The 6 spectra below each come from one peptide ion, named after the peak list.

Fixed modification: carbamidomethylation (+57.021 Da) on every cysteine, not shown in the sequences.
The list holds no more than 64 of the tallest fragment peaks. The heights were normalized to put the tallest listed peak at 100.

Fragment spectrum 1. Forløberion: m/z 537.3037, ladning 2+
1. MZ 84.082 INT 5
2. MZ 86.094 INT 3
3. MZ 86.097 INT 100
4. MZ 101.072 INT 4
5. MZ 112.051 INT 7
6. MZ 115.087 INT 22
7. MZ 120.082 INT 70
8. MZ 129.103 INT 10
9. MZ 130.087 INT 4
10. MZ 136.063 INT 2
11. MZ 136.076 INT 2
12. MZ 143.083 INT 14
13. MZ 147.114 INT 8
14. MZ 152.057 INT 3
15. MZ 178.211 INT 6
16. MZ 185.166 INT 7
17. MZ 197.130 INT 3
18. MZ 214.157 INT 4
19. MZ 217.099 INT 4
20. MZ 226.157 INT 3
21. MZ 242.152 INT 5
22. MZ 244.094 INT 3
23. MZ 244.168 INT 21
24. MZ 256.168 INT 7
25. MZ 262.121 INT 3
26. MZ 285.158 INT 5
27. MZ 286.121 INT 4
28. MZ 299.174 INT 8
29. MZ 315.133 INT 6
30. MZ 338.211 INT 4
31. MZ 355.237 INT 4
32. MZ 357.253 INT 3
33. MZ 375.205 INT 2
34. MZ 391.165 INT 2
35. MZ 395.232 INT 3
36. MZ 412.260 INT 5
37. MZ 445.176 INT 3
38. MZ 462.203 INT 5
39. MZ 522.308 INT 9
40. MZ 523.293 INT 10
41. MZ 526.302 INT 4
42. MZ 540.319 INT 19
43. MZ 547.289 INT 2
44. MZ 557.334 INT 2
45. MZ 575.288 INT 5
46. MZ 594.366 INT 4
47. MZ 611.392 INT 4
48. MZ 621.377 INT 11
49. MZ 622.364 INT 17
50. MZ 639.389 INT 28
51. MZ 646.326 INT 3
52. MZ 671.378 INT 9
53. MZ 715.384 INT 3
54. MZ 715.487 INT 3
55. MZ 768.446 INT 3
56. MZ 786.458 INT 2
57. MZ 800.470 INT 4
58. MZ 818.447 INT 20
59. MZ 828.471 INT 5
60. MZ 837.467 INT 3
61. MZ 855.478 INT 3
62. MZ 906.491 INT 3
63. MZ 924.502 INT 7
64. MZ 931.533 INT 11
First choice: (ac)-VIFNEALPK picked at isotope +1
Confidence in the match: good
Monoisotopic mass: 1071.5964 Da
Peak assignments: imm. L/I at 86.097 | imm. F at 120.082 | y(2) at 244.168 | y(7) at 818.447 | y(8) at 931.533 | y(1)-H2O at 129.103 | y(6) at 671.378 | y(1) at 147.114 | int. NEA at 315.133 | imm. K-NH3 at 84.082 | int. FNEA at 462.203 | y(1)-NH3 at 130.087 | y(3) at 357.253 | y(2)-H2O at 226.157 | int. FN at 262.121 | int. NE at 244.094 | int. FNE at 391.165 | y(5) at 557.334 | int. IFN at 375.205

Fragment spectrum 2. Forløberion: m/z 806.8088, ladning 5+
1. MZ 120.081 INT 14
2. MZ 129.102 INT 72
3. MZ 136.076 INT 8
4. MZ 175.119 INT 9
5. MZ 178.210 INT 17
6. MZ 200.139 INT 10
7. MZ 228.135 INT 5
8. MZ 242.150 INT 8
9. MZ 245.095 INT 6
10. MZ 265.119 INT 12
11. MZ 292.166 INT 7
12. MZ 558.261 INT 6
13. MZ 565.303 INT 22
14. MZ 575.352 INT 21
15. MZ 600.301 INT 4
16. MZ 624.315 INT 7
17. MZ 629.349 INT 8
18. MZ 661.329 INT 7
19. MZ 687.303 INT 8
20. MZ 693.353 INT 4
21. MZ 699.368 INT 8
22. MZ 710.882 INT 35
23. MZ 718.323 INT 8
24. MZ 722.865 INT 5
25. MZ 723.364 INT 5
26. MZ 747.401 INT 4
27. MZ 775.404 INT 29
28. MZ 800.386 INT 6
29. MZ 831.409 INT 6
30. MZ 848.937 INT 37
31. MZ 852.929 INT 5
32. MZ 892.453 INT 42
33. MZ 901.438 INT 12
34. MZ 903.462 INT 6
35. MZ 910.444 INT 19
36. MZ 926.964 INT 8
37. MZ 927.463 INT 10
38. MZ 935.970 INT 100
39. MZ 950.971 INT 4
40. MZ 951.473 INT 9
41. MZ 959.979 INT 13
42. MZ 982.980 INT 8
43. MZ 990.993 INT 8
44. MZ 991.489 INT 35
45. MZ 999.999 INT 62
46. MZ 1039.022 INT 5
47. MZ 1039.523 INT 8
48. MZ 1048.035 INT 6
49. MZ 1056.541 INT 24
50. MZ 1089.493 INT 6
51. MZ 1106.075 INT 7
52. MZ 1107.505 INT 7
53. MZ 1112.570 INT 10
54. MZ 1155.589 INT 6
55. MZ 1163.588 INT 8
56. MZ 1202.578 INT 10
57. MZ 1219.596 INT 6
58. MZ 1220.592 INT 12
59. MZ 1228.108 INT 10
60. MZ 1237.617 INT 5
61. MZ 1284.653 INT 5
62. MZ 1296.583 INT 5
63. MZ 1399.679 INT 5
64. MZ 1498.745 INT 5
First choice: EYKPM(ox)ALEEIKNIEDVLQSSFEYKPERGDSITVR
Confidence in the match: firm
Monoisotopic mass: 4029.0041 Da | Precursor mass error: +0.9 ppm
Peak assignments: y(16)²⁺ at 935.970 | y(17)²⁺ at 999.999 | y(15)²⁺ at 892.453 | y(14)²⁺ at 848.937 | y(17)-NH3²⁺ at 991.489 | y(12)²⁺ at 710.882 | y(13)²⁺ at 775.404 | y(18)²⁺ at 1056.541 | y(10)²⁺ at 565.303 | y(5) at 575.352 | b(15)²⁺ at 910.444 | imm. F at 120.081 | b(16)²⁺ at 959.979 | a(2) at 265.119 | b(15)-H2O²⁺ at 901.438 | b(10) at 1220.592 | y(16)-NH3²⁺ at 927.463 | y(10)-NH3 at 1112.570 | y(21)²⁺ at 1228.108 | b(10)-H2O at 1202.578 | int. NI-CO at 200.139 | y(1) at 175.119 | b(16)-NH3²⁺ at 951.473 | b(6)-H2O at 718.323 | int. PM(ox)ALEE at 687.303 | y(17)-H2O²⁺ at 990.993 | y(16)-H2O²⁺ at 926.964 | y(20)²⁺ at 1163.588 | int. LQ at 242.150 | imm. Y at 136.076 | y(11)²⁺ at 629.349 | y(16)³⁺ at 624.315 | int. YK at 292.166 | b(9) at 1107.505 | y(19)²⁺ at 1106.075 | y(18)-NH3²⁺ at 1048.035 | b(7)-H2O at 831.409 | int. PM(ox) at 245.095 | b(9)-H2O at 1089.493 | y(21)-NH3²⁺ at 1219.596 | int. PM(ox)ALE at 558.261 | b(12)-H2O²⁺ 13C at 723.364 | y(22)²⁺ at 1284.653 | int. NI at 228.135 | b(14)²⁺ at 852.929 | b(12)-H2O²⁺ at 722.865 | b(16)-H2O²⁺ at 950.971 | y(7) at 747.401

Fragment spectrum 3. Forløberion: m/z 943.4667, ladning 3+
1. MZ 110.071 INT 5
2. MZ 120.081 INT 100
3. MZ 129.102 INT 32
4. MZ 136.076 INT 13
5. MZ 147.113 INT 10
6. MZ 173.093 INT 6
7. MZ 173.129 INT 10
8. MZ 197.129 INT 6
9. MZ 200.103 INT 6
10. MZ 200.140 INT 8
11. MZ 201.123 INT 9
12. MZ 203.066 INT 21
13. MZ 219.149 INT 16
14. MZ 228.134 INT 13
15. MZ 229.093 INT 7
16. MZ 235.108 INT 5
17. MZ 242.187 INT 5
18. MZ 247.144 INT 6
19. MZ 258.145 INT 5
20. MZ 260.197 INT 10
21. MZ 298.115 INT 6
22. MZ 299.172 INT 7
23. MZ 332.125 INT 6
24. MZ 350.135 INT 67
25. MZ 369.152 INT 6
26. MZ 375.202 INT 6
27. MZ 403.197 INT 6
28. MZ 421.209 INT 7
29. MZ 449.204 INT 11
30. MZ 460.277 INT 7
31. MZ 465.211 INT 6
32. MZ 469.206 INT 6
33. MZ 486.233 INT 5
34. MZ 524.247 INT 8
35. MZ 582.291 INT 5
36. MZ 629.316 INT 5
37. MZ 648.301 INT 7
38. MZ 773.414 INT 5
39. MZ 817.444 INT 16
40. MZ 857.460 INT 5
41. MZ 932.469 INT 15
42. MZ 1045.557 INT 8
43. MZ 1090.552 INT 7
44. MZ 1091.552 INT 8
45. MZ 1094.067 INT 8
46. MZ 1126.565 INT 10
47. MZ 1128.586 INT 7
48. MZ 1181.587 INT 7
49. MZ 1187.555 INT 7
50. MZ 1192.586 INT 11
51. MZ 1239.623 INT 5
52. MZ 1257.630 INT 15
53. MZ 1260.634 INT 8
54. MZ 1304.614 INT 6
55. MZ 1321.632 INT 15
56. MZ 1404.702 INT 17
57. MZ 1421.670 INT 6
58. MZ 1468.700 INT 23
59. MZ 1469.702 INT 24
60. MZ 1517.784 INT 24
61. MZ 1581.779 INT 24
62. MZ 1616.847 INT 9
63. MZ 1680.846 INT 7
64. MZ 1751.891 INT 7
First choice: SDFVQALNNSAVLFEM(ox)LDNKDEALK picked at isotope +1
Confidence in the match: firm
Monoisotopic mass: 2826.3746 Da
Peak assignments: imm. F at 120.081 | b(3) at 350.135 | y(1)-H2O at 129.102 | y(13)-CH4SO at 1517.784 | y(13) at 1581.779 | y(12) 13C at 1469.702 | y(12) at 1468.700 | b(2) at 203.066 | y(12)-CH4SO at 1404.702 | y(7) at 817.444 | int. FV-CO at 219.149 | y(11) at 1321.632 | y(11)-CH4SO at 1257.630 | y(8) at 932.469 | int. VQ at 228.134 | y(10) at 1192.586 | b(4) at 449.204 | y(2) at 260.197 | y(1) at 147.113 | y(14)-CH4SO at 1616.847 | y(9) at 1045.557 | int. VQ-CO at 200.140 | b(6) at 648.301 | a(4) at 421.209 | y(15) at 1751.891 | y(4) at 460.277 | int. NN at 229.093 | y(14) at 1680.846 | y(19)²⁺ at 1090.552 | int. VQA at 299.172 | y(21)-NH3²⁺ at 1181.587 | y(10)-CH4SO at 1128.586 | b(3)-H2O at 332.125 | int. FVQ at 375.202 | y(11)-NH3 at 1304.614 | int. FV at 247.144 | int. QA at 200.103 | int. SAV at 258.145 | y(22)²⁺ at 1239.623 | y(2)-H2O at 242.187

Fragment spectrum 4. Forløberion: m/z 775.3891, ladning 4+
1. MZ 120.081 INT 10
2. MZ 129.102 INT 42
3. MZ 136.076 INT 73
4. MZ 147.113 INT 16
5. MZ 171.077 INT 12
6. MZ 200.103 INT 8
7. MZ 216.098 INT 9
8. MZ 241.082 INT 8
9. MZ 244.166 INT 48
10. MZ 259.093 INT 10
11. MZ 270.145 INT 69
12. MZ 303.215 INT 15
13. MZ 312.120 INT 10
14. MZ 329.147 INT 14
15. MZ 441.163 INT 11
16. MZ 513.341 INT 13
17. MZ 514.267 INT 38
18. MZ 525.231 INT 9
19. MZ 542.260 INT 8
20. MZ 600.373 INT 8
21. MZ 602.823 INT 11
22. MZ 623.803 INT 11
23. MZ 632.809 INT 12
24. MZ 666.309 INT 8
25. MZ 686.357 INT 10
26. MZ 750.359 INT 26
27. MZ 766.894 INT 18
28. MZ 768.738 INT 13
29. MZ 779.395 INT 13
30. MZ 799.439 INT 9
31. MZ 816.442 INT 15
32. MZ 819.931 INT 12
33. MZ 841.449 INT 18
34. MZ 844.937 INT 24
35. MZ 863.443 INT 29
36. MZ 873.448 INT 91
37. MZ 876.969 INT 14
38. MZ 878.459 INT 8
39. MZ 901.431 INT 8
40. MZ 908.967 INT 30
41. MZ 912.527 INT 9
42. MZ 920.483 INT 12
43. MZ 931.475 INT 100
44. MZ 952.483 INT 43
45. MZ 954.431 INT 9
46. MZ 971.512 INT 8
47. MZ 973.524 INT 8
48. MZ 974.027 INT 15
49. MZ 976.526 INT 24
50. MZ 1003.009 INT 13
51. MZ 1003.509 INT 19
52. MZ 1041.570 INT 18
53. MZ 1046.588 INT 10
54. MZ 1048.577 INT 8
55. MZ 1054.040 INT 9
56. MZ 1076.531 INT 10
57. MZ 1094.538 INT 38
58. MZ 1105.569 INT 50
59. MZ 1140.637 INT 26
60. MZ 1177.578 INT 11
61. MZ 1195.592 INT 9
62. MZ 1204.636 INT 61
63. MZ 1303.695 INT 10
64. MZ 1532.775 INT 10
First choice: KLASLSSEDYTSAGGVDNVVEIINM(ox)ADRK
Confidence in the match: firm
Monoisotopic mass: 3097.5238 Da | Precursor mass error: +1.1 ppm
Peak assignments: b(9) at 931.475 | y(16)²⁺ at 873.448 | imm. Y at 136.076 | y(10) at 1204.636 | y(9) at 1105.569 | y(18)²⁺ at 952.483 | y(1)-H2O at 129.102 | b(10) at 1094.538 | y(17)²⁺ at 908.967 | y(7) at 863.443 | y(6) at 750.359 | y(10)-CH4SO at 1140.637 | y(15)²⁺ at 844.937 | y(8) at 976.526 | y(19)²⁺ 13C at 1003.509 | y(9)-CH4SO at 1041.570 | y(16)-CH4SO²⁺ at 841.449 | y(13)²⁺ at 766.894 | y(1) at 147.113 | y(2) at 303.215 | b(8) at 816.442 | int. VDN at 329.147 | y(17)-CH4SO²⁺ at 876.969 | y(19)²⁺ at 1003.009 | b(5) at 513.341 | y(18)-CH4SO²⁺ at 920.483 | b(12)-H2O²⁺ at 632.809 | b(11)-H2O at 1177.578 | y(10)²⁺ at 602.823 | y(6)-CH4SO at 686.357 | y(11) at 1303.695 | y(13) at 1532.775 | b(10)-H2O at 1076.531 | b(11) at 1195.592 | y(8)-CH4SO at 912.527 | int. SAG at 216.098 | y(7)-CH4SO at 799.439 | b(6) at 600.373

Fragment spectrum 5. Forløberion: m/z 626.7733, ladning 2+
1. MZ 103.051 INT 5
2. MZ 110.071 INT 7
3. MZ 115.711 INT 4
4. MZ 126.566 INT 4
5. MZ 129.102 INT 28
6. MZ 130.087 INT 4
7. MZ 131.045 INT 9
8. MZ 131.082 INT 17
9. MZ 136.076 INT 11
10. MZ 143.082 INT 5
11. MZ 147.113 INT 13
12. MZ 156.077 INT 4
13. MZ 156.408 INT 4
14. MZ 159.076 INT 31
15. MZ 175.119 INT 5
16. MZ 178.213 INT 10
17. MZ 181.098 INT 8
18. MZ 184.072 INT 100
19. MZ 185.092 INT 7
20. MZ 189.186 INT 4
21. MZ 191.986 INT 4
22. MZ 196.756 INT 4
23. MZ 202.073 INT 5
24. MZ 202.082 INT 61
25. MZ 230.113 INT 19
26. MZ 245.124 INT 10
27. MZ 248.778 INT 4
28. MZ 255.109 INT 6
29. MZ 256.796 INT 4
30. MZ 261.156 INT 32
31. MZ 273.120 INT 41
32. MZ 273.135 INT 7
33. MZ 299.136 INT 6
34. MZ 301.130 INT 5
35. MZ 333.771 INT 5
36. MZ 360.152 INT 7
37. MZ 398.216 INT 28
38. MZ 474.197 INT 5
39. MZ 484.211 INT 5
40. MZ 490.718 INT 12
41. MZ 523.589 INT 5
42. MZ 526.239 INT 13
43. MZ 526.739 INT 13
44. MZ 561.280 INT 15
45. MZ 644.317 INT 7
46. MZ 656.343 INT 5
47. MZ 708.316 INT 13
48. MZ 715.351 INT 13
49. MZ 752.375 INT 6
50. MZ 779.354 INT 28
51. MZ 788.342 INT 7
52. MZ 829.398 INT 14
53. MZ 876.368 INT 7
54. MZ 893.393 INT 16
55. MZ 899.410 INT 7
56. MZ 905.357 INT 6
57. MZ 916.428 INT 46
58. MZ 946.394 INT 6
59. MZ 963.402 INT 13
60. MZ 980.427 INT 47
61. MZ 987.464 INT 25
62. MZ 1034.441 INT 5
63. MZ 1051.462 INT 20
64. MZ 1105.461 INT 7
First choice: (ac)-SAASNAM(ox)YHNK picked at isotope +1
Confidence in the match: good
Monoisotopic mass: 1250.5350 Da
Peak assignments: y(8) at 980.427 | y(8)-CH4SO at 916.428 | int. ASN at 273.120 | y(2) at 261.156 | y(1)-H2O at 129.102 | y(3) at 398.216 | y(6) at 779.354 | y(9)-CH4SO at 987.464 | y(9) at 1051.462 | int. AAS at 230.113 | y(7) at 893.393 | y(4) at 561.280 | y(7)-CH4SO at 829.398 | y(6)-CH4SO at 715.351 | y(9)²⁺ 13C at 526.739 | y(5) at 708.316 | y(1) at 147.113 | y(8)-NH3 at 963.402 | y(9)²⁺ at 526.239 | y(8)²⁺ at 490.718 | imm. Y at 136.076 | imm. H at 110.071 | y(7)-NH3 at 876.368 | y(5)-CH4SO at 644.317 | int. ASN-H2O at 255.109 | y(9)-NH3 at 1034.441 | y(1)-NH3 at 130.087

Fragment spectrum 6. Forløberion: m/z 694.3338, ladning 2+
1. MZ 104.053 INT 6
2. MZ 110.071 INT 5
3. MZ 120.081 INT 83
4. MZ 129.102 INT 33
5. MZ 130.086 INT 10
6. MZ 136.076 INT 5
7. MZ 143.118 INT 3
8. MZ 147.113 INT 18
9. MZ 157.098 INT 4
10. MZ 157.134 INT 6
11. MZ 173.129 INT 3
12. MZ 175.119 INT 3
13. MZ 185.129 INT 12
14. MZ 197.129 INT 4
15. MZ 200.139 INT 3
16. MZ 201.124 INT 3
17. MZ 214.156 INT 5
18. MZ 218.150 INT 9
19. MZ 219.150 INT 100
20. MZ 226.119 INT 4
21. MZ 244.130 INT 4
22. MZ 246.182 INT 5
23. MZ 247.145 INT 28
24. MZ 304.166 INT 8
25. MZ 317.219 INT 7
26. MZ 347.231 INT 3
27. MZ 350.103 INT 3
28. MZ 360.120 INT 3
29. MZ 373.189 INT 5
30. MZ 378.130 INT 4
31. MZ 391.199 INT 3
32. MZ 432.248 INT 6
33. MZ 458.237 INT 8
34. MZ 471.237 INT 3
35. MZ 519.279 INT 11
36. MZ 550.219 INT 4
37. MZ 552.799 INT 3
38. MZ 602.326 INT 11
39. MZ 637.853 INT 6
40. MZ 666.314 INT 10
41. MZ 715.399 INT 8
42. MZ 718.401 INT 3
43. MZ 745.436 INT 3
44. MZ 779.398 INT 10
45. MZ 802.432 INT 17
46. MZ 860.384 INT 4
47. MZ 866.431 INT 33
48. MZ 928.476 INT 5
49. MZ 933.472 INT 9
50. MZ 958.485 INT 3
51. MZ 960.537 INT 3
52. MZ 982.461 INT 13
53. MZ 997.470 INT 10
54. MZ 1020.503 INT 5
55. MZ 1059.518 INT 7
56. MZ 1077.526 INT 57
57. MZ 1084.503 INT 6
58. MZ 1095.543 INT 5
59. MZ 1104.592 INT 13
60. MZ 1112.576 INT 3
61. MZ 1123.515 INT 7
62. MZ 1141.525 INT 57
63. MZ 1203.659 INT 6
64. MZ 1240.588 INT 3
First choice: FVGSMSLM(ox)SDVAK
Confidence in the match: firm
Monoisotopic mass: 1386.6523 Da | Precursor mass error: +0.5 ppm
Peak assignments: a(2) at 219.150 | imm. F at 120.081 | y(11)-CH4SO at 1077.526 | y(11) at 1141.525 | y(1)-H2O at 129.102 | y(8) at 866.431 | b(2) at 247.145 | y(1) at 147.113 | y(8)-CH4SO at 802.432 | y(5) at 519.279 | y(9) at 997.470 | y(1)-NH3 at 130.086 | y(6) at 666.314 | y(7) at 779.398 | y(2) at 218.150 | y(9)-CH4SO at 933.472 | b(3) at 304.166 | y(7)-CH4SO at 715.399 | y(11)-H2O at 1123.515 | y(3) at 317.219 | y(4) at 432.248 | y(10) at 1084.503 | imm. M at 104.053 | y(10)-CH4SO at 1020.503 | b(4)-H2O at 373.189 | int. VGS at 244.130 | int. VGS-H2O at 226.119 | int. VG at 157.098 | b(4) at 391.199 | int. M(ox)SD at 350.103 | y(2)-H2O at 200.139 | y(2)-NH3 at 201.124 | y(12) at 1240.588

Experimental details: Biological source: Borreliella burgdorferi. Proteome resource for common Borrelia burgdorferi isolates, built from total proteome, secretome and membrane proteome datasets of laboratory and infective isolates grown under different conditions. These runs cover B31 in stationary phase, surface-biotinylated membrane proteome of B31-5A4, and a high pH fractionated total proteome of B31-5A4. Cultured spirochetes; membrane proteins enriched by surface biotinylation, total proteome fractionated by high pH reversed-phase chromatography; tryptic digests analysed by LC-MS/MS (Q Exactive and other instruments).